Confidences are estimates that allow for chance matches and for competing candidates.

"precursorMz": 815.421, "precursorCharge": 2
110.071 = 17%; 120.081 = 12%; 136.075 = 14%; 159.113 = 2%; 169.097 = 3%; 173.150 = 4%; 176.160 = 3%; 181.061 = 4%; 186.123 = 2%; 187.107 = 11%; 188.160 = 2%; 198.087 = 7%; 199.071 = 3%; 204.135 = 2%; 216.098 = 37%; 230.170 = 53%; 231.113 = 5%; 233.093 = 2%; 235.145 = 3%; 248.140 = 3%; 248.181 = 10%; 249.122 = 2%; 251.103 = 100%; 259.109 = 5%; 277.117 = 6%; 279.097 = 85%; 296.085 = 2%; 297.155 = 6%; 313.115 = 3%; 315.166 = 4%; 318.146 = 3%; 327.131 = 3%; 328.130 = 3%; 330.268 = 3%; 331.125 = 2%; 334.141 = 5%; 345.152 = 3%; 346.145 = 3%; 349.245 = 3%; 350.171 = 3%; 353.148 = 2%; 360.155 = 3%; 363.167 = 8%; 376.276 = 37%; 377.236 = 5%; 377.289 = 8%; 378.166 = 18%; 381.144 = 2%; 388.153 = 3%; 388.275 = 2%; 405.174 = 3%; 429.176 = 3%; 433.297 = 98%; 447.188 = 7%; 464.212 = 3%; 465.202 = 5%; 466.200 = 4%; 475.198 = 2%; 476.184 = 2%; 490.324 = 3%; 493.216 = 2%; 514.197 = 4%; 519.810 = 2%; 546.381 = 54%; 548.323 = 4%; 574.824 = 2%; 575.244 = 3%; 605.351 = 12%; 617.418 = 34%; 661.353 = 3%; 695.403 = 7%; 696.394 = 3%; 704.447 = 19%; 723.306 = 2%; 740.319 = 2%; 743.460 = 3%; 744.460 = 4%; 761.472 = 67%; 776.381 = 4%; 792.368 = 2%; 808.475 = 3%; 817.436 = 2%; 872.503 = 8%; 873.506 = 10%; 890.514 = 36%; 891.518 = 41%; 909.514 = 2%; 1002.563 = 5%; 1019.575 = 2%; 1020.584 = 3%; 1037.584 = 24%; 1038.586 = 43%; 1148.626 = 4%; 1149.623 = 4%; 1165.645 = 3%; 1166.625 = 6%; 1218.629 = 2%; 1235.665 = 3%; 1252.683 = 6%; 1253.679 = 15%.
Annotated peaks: 376.28 [y1], 433.30 [y2], 546.38 [y3], 617.42 [y4], 704.45 [y5], 761.47 [y6], 890.51 [y7], 1037.58 [y8], 1165.65 [y9], 1252.68 [y10], 279.10 [b2], 378.17 [b3], 465.20 [b4], 740.32 [b6], 743.46 [y6-H2O], 872.50 [y7-H2O], 1019.58 [y8-H2O], 360.16 [b3-H2O], 447.19 [b4-H2O], 575.24 [b5-H2O], 251.10 [a2], 350.17 [a3], 159.11 [int. VS-CO], 169.10 [int. VS-H2O], 187.11 [int. VS], 198.09 [int. SQ-H2O], 216.10 [int. SQ], 249.12 [int. FE-CO], 259.11 [int. FE-H2O], 277.12 [int. FE], 297.16 [int. VSQ-H2O], 315.17 [int. VSQ], 334.14 [int. FEG], 363.17 [int. SQF], 405.17 [int. QFE], 120.08 [immonium F], 136.08 [immonium Y], 230.17 [whole tag]
Proposed peptide: DYVSQFEGSALGK[+229.1629]
Match confidence: near certain
Close rivals: n/a
PTMs: a TMT 6/10/11-plex tag on K13; Theoretical neutral mass: 1628.8249 Da; Share of listed intensity explained: 71%; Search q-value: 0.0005; From protein: Apolipoprotein A-I (APOA1, P02647); Position in protein: 52-64; Measured neutral mass: 1628.827 Da

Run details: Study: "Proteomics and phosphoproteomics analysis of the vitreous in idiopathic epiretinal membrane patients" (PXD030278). Species: Homo sapiens. Conditions of this sample: material: vitreous humor. Digestion of the proteins employed trypsin. Note that the data were acquired on Orbitrap Exploris 480 with HCD fragmentation.